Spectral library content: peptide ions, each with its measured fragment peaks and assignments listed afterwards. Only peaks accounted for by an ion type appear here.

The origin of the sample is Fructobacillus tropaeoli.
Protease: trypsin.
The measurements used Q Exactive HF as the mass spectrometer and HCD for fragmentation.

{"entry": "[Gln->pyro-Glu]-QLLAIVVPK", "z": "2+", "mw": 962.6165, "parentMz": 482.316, "peakList": [[70.066, 54, "immonium P"], [72.081, 31, "immonium V"], [84.081, 53, "immonium K-NH3"], [86.097, 1000, "immonium L/I"], [101.108, 20, "immonium K"], [129.102, 52, "y1-H2O"], [130.086, 21, "y1-NH3"], [147.113, 73, "y1"], [157.133, 98, "internal LA-CO"], [185.128, 80, "internal LA"], [185.165, 18, "internal IV-CO"], [197.128, 93, "a2"], [213.159, 53, "internal IV"], [225.123, 30, "b2"], [226.155, 88, "y2-H2O"], [244.165, 711, "y2"], [284.196, 104, "internal AIV"], [310.212, 61, "a3"], [312.228, 10, "internal IVV"], [338.207, 311, "b3"], [343.233, 117, "y3"], [381.248, 23, "a4"], [383.265, 20, "internal AIVV"], [397.278, 15, "internal LAIV"], [409.244, 167, "b4"], [442.302, 119, "y4"], [494.332, 14, "a5"], [522.329, 27, "b5"], [555.386, 94, "y5"], [626.422, 73, "y6"]]}
Conf.: very high

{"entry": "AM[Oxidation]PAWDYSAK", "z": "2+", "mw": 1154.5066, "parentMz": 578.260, "peakList": [[70.066, 1000, "immonium P"], [84.081, 348, "immonium K-NH3"], [129.102, 512, "y1-H2O"], [130.086, 127, "y1-NH3"], [136.076, 266, "immonium Y"], [147.113, 260, "y1"], [155.081, 178, "b2-CH4SO"], [159.092, 163, "immonium W"], [201.123, 159, "y2-NH3"], [219.079, 423, "b2"], [468.247, 547, "y4"], [583.275, 150, "y5"], [769.349, 213, "y6"]]}
Conf.: very high

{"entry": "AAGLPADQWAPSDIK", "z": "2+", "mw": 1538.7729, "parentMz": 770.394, "peakList": [[70.066, 401, "immonium P"], [84.081, 63, "immonium K-NH3"], [86.097, 738, "immonium L/I"], [115.087, 70, "a2"], [129.102, 90, "y1-H2O"], [141.102, 123, "internal PA-CO"], [143.081, 207, "b2"], [147.113, 129, "y1"], [159.091, 41, "immonium W"], [169.097, 146, "internal PA"], [200.103, 1000, "b3"], [211.143, 65, "internal LP"], [242.149, 36, "internal AGL"], [260.198, 187, "y2"], [268.164, 56, "internal GLP"], [284.123, 153, "internal PAD"], [285.191, 542, "a4"], [300.118, 52, "internal PSD"], [313.185, 69, "b4"], [412.184, 94, "internal PADQ"], [559.308, 270, "y5"], [598.261, 36, "internal PADQW"], [630.346, 130, "y6"]]}
Conf.: very high

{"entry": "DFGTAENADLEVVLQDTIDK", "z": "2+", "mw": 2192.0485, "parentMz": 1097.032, "peakList": [[72.081, 344, "immonium V"], [74.061, 227, "immonium T"], [84.081, 275, "immonium K-NH3"], [86.097, 1000, "immonium L/I"], [120.081, 474, "immonium F"], [129.102, 304, "y1-H2O"], [130.086, 199, "y1-NH3"], [147.113, 423, "y1"], [159.076, 348, "internal GT"], [186.087, 201, "internal NA"], [235.107, 851, "a2"], [262.139, 547, "y2"], [263.102, 973, "b2"], [320.126, 490, "b3"], [403.162, 778, "b4-H2O"], [421.169, 500, "b4"], [474.197, 508, "b5-H2O"], [476.272, 368, "y4"], [492.206, 313, "b5"], [591.303, 387, "y5"], [621.255, 205, "b6"], [719.344, 261, "y6"]]}
Conf.: very high